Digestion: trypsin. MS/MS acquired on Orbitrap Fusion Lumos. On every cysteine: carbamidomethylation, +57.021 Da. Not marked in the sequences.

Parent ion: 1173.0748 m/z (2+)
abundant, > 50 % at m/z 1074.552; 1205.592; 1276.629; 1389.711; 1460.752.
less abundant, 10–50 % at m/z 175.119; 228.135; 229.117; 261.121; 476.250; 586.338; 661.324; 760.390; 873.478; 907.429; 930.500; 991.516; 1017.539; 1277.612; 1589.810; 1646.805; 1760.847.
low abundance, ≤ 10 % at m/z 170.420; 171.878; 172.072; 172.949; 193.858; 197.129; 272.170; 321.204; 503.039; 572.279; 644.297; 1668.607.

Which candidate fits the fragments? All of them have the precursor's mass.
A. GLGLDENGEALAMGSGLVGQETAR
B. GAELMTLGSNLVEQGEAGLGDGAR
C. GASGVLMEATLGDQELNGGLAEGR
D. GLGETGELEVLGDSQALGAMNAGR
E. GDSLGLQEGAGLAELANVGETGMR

Select A (GLGLDENGEALAMGSGLVGQETAR). b and y ions matched to peaks: 16 for A, 1 for B, 1 for C, 3 for D and 1 for E.

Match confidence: very high, 99%
Peak assignments:
m/z 175.119: y1
m/z 476.250: y4
m/z 661.324: y6
m/z 760.390: y7
m/z 873.478: y8
m/z 930.500: y9
m/z 1017.539: y10
m/z 1074.552: y11
m/z 1205.592: y12
m/z 1276.629: y13
m/z 1389.711: y14
m/z 1460.752: y15
m/z 1589.810: y16
m/z 1646.805: y17
m/z 1760.847: y18
m/z 228.135: b3
m/z 644.297: y6-NH3
m/z 172.072: int. NG
m/z 229.117: int. LD